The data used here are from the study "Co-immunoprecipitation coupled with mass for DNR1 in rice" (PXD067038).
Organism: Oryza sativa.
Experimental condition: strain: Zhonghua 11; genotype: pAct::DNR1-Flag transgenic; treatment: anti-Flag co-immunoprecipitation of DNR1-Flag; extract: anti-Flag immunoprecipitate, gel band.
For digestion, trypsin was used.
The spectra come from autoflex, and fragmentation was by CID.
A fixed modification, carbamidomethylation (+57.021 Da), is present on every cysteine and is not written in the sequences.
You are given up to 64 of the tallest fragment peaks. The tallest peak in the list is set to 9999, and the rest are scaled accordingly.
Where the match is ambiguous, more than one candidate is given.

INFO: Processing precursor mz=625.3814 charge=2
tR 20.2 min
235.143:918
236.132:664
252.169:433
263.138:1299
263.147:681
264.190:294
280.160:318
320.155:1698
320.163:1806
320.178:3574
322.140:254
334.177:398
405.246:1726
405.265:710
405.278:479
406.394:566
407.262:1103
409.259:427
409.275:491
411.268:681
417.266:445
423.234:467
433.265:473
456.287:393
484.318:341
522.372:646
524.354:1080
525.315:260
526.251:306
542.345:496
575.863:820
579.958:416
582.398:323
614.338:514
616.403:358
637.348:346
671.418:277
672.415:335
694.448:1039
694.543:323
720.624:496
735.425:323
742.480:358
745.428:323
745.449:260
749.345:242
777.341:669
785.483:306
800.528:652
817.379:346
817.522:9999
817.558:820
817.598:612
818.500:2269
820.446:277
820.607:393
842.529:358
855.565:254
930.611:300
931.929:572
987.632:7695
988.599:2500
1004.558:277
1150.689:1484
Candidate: VYGLPSLILFK
Match confidence: 98%
Runners-up: none found
Formula: C63H100N12O14 | Calculated monoisotopic mass: 1248.7482 Da | Intensity explained: 43% | Bond coverage: 5 of 10 | From protein: Thioredoxin X, chloroplastic (TRX-X, Q7XKD0) | Precursor neutral mass: 1248.748 Da | Order not fixed by the main ion series: P5-I8, L9-K11
Matched peaks: 235.143 [a_2], 263.138 [b_2], 320.163 [b_3], 334.177 [YGL internal], 407.262 [y_3], 409.259 [y_7++], 616.403 [y_5-NH3], 671.418 [PSLILF internal], 817.522 [y_7], 930.611 [y_8], 987.632 [y_9], 1150.689 [y_10]